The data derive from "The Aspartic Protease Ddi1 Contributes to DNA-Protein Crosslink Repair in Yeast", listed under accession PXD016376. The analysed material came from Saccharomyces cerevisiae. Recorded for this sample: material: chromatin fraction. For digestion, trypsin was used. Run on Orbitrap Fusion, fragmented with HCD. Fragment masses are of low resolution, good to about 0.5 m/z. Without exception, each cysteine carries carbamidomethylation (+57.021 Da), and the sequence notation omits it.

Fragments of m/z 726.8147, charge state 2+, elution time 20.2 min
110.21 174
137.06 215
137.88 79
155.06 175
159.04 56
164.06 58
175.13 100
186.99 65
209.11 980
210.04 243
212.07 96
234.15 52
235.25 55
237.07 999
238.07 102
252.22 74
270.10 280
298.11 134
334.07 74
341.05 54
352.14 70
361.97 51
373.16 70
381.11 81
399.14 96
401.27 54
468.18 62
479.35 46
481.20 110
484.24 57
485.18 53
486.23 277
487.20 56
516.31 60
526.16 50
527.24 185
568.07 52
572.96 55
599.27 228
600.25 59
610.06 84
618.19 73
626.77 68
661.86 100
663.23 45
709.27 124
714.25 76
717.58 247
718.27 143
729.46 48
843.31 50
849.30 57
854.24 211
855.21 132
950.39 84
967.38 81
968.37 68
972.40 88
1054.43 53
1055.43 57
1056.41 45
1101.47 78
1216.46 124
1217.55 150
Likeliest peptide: HVDEEEDLSEDK[Label:13C(6)15N(2)] (secure)
Mass error: +0.3 ppm | Intensity explained: 61% | Bonds covered: 10 of 11 | Order not shown by the fragments: H1-V2
Fragment ions: 155.06 [y1] | 270.10 [y2] | 399.14 [y3] | 486.23 [y4] | 599.27 [y5] | 714.25 [y6] | 843.31 [y7] | 972.40 [y8] | 1101.47 [y9] | 1216.46 [y10] | 237.07 [b2] | 352.14 [b3] | 481.20 [b4] | 610.06 [b5] | 854.24 [b7] | 967.38 [b8] | 1054.43 [b9] | 137.06 [y1-H2O] | 381.11 [y3-H2O] | 468.18 [y4-H2O] | 334.07 [b3-H2O] | 209.11 [a2] | 717.58 [precursor-H2O²⁺] | 487.20 [y4 iso1] | 600.25 [y5 iso1] | 855.21 [b7 iso1]